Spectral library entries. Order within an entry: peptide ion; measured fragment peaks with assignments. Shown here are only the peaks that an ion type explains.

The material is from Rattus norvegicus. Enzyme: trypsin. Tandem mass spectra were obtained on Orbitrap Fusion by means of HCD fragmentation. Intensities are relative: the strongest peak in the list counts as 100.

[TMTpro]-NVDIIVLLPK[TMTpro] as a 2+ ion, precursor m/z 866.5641
213.160 2 internal IV
305.214 11 cleaved tag
326.244 3 internal IIV
342.202 3 internal DII
391.262 3 a1
419.257 21 b1
441.270 4 internal VDII
451.320 15 y1
490.330 6 a2
518.326 9 b2
548.372 100 y2
633.352 54 b3
661.457 15 y3
718.442 4 a4
746.436 41 b4
774.540 7 y4
831.525 4 a5
859.520 39 b5
873.609 5 y5
930.593 2 a6
958.589 40 b6
986.692 2 y6
1043.678 2 a7
1071.672 25 b7
1184.756 7 b8
Est. probability: 99%

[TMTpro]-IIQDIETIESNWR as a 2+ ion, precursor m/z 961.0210
158.092 12 y1-NH3
159.092 17 imm W
175.119 28 y1
305.215 59 cleaved tag
344.172 14 y2-NH3
357.177 13 internal IQD
361.199 12 y2
390.304 63 a1
418.299 100 b1
531.383 31 b2
562.273 49 y4
659.440 14 b3
691.315 12 y5
774.468 39 b4
905.448 15 y7
1147.575 34 y9
1262.599 13 y10
1263.607 17 y10 isotope
Est. probability: 99%